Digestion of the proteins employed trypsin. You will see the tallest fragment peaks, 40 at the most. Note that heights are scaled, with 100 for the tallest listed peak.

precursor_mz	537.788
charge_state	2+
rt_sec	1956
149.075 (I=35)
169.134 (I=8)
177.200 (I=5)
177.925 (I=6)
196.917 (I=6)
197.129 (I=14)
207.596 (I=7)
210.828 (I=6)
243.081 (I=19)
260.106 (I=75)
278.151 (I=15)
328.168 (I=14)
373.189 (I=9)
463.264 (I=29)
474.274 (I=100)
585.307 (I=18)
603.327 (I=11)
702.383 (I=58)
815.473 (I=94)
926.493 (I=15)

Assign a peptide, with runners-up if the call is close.
1) MQIVEPVMK	0.99

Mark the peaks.
474.274: y4
815.473: y7
260.106: b2
702.383: y6
463.264: y8-H2O^2
243.081: b2-NH3
585.307: y5-H2O
278.151: y2
926.493: y8-NH3
197.129: int. PV
328.168: int. PVM
373.189: b3
169.134: int. PV-CO

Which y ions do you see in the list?
y2, y4, y6 and y7.

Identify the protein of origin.
Probable alpha,alpha-trehalose-phosphate synthase [UDP-forming] 7 (TPS7, Q9LMI0), residues 676 to 684.